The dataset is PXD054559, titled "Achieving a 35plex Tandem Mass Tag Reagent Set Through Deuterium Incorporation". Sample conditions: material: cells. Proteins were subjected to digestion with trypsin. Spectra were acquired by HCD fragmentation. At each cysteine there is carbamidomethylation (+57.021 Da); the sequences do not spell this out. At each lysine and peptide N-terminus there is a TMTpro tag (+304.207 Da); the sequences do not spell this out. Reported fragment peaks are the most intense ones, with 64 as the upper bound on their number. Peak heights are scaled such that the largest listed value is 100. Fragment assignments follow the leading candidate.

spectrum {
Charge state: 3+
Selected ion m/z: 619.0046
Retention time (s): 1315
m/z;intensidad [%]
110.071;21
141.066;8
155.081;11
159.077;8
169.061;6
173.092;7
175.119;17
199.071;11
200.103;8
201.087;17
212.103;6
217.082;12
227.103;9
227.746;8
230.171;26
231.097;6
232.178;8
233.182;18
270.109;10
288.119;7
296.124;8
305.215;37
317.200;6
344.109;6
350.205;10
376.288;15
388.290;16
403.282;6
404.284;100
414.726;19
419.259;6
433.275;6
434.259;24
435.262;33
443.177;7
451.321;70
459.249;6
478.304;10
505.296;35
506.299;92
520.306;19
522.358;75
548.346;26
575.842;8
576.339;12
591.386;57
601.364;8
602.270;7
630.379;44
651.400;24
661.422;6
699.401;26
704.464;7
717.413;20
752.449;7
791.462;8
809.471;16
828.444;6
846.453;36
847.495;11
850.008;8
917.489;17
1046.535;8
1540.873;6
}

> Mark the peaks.
m/z 451.321: y1
m/z 522.358: y2
m/z 651.400: y3
m/z 752.449: y4
m/z 809.471: y5
m/z 404.284: b1
m/z 630.379: b3
m/z 717.413: b4
m/z 846.453: b5
m/z 917.489: b6
m/z 1046.535: b7
m/z 317.200: y3-H2O 2+
m/z 791.462: y5-H2O
m/z 699.401: b4-H2O
m/z 828.444: b5-H2O
m/z 376.288: a1
m/z 270.109: SEA-H2O internal
m/z 288.119: SEA internal
m/z 443.177: PESE internal
m/z 305.215: intact tag

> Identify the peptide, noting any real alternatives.
1) VPESEAEGTEAK 99%

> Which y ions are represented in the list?
y1, y2, y3, y4 and y5.

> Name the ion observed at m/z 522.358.
The peak at m/z 522.358 belongs to y2, i.e. the last 2 residues (AK), charge 1+.

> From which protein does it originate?
EH domain-binding protein 1-like protein 1 (EHBP1L1, Q8N3D4), residues 711 to 722.

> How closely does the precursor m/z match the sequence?
+2.8 ppm, based on a calculated m/z of 619.0029.